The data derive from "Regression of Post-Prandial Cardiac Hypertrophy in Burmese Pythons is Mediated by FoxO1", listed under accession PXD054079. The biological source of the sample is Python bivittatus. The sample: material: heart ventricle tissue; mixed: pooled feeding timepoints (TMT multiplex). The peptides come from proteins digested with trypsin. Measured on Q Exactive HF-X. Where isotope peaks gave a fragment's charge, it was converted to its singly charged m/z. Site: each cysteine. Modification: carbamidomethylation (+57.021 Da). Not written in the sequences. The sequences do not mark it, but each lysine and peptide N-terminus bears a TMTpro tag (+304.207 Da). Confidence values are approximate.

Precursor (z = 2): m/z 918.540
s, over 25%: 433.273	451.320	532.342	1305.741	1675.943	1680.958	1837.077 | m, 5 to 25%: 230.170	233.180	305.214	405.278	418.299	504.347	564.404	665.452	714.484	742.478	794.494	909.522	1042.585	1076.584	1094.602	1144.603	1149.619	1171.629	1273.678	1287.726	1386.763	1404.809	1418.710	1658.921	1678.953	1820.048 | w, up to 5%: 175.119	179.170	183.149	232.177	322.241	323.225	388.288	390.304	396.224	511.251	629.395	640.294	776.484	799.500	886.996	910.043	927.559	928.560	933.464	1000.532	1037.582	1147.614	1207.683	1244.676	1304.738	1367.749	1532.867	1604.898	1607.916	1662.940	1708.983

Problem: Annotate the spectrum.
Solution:
m/z 451.320: y(1) +K
m/z 564.404: y(2) +L
m/z 665.452: y(3) +T
m/z 794.494: y(4) +E
m/z 909.522: y(5) +D
m/z 1037.582: y(6) +Q
m/z 1094.602: y(7) +G
m/z 1207.683: y(8) +I
m/z 1304.738: y(9) +P
m/z 433.273: b(1) +Q
m/z 532.342: b(2) +V
m/z 629.395: b(3) +P
m/z 742.478: b(4) +I
m/z 799.500: b(5) +G
m/z 927.559: b(6) +Q
m/z 1042.585: b(7) +D
m/z 1171.629: b(8) +E
m/z 776.484: y(4)-H2O
m/z 1076.584: y(7)-H2O
m/z 1367.749: b(10)-H2O
m/z 405.278: a(1)
m/z 504.347: a(2)
m/z 714.484: a(4)
m/z 396.224: internal PIGQ
m/z 511.251: internal PIGQD
m/z 640.294: internal PIGQDE
m/z 305.214: cleaved tag
m/z 928.560: b(6) iso1

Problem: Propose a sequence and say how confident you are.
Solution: QVPIGQDETLK
How sure: very strong
Close rivals: none in contention

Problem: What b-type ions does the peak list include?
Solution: b1, b2, b3, b4, b5, b6, b7 and b8.

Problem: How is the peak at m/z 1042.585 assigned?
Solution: That peak, m/z 1042.585, is b(7): the first 7 residues (QVPIGQD), charge 1+.

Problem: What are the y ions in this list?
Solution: y1, y2, y3, y4, y5, y6, y7, y8 and y9.